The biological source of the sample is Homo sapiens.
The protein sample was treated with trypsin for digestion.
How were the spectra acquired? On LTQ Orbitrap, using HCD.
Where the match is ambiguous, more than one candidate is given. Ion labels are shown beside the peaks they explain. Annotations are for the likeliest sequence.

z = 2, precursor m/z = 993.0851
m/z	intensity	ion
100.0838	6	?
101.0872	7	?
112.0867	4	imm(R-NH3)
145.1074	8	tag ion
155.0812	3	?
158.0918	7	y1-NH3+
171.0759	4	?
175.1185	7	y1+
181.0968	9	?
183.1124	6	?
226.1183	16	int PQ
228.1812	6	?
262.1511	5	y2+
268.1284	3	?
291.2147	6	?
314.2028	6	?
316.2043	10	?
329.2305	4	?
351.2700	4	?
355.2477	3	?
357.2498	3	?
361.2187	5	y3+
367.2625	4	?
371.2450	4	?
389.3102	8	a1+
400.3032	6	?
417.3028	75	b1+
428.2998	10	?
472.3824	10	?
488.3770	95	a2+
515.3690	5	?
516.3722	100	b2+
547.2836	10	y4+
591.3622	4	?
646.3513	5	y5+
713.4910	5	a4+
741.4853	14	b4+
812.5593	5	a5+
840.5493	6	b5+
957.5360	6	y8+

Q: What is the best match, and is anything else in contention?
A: (+144.10)-K(+144.10)VPQVSTPTLVE(+57.02)VSR
ID confidence: 90%

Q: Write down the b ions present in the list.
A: b1, b2, b4 and b5.

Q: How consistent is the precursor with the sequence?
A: Taking 993.0853 as the calculated m/z, the error equals -0.2 ppm.

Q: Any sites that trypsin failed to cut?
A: missed=1; after K1.

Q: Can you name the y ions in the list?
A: y1, y2, y3, y4, y5 and y8.